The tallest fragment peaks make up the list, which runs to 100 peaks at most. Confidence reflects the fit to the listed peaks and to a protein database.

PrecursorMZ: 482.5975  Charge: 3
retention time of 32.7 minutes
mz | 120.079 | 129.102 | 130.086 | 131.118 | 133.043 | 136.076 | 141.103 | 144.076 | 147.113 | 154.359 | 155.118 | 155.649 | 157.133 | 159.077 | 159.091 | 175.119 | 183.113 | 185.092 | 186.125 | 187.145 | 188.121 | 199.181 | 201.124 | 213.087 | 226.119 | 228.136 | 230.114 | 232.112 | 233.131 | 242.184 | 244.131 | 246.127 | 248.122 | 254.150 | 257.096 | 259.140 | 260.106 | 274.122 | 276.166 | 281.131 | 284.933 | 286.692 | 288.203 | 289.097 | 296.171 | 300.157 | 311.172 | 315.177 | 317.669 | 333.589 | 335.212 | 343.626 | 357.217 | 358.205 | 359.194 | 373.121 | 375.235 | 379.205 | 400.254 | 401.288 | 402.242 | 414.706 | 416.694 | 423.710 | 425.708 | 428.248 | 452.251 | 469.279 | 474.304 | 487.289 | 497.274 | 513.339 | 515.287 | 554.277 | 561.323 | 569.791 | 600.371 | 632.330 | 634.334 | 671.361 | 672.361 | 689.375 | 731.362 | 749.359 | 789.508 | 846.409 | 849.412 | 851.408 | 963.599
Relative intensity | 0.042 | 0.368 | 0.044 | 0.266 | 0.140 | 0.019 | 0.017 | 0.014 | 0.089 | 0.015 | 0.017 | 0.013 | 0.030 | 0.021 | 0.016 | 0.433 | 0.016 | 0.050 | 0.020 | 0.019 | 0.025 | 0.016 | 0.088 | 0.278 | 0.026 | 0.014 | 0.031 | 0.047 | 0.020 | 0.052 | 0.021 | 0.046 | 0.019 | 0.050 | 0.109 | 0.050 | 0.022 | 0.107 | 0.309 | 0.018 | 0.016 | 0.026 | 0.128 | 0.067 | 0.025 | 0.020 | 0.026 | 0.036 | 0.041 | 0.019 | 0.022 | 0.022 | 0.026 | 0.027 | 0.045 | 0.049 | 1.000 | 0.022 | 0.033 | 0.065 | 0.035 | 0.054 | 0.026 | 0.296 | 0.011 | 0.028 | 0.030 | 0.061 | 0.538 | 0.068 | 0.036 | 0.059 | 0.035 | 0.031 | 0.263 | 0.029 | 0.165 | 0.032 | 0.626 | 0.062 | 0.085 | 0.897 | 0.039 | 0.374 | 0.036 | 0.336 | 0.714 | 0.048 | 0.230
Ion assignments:
133.043 → imm C(cam)
141.103 → b3-H2O²⁺
159.077 → internal-GT
175.119 → y1
183.113 → internal-LS-H2O
185.092 → internal-SP
186.125 → internal-KG
188.121 → y3²⁺
201.124 → internal-LS
213.087 → internal-PD
232.112 → internal-C(+57.02)V-CO
242.184 → b2
259.140 → y2-NH3
260.106 → internal-C(+57.02)V
276.166 → y2
317.669 → y5²⁺
358.205 → y3-NH3
359.194 → internal-GTLS
375.235 → y3
400.254 → b4
414.706 → y7-H2O²⁺
423.710 → y7²⁺
474.304 → y4
513.339 → b5
600.371 → b6
634.334 → y5
749.359 → y6
846.409 → y7
First choice: IKGTLSPDC(+57.02)VVTR
Assignment confidence: 98%
Not ruled out: -
Modified residues: carbamidomethylation on C9
Calculated mass: 1444.7708 Da
Share of listed intensity explained: 52%
From protein: Major facilitator superfamily-related transporter, putative (PF3D7_0614300, C6KSY4)
Position in protein: 786-798
Taxon: Plasmodium falciparum
Measured neutral mass: 1444.771 Da
Stretches of unproven order: I1-K2, G3-T4

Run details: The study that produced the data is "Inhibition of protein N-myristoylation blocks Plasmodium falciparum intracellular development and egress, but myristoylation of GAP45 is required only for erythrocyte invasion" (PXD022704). The sample under study is from Plasmodium falciparum 3D7. Sample conditions: strain: 3D7; material: schizont-stage parasites (saponin-lysed infected erythrocytes); treatment: vehicle (DMSO); time: 11 hours labelling, 34 to 45 hours post-invasion; medium: RPMI 1640 with Albumax II; extract: YnMyr-labelled proteins, neutravidin enriched. Digested with trypsin. Mass spectrometer used: Q Exactive.